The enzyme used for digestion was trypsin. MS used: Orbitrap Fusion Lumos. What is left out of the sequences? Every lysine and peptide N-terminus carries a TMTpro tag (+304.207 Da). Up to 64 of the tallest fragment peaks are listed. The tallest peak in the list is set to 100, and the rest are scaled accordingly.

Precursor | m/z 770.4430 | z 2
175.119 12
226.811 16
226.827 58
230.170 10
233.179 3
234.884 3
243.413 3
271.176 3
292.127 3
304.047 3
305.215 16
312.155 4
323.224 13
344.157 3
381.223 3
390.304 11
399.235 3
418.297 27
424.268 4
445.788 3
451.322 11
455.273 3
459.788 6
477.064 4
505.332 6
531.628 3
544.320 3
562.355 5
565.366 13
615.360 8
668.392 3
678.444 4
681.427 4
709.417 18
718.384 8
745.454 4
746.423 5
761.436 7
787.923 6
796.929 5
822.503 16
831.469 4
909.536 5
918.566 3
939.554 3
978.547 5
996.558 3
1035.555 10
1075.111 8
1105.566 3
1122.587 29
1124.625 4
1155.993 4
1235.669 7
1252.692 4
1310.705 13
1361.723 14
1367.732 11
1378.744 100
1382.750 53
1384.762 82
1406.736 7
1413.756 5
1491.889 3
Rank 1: LSGFISSQQIR
Reliability: confident, 99%
Chemical formula: C62[13C]7H115N17[15N]2O20; Calculated monoisotopic mass: 1538.8741 Da; Precursor mass error: -1.7 ppm; Explained intensity: 30%; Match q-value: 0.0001; Neutral mass: 1538.871 Da
Ion assignments:
y1: 175.12
y2-NH3: 271.18
int SGF: 292.13
whole tag: 305.22
int SQQ: 344.16
a1: 390.30
y3-NH3: 399.24
b1: 418.30
b2: 505.33
y4: 544.32
b3: 562.36
a4: 681.43
b4: 709.42
y6: 718.38
precursor-H2O++: 761.44
b5: 822.50
y7: 831.47
b6: 909.54
y8: 978.55
b7: 996.56
y9: 1035.56
y10-NH3: 1105.57
y10: 1122.59
b8: 1124.63
b9-NH3: 1235.67
b9: 1252.69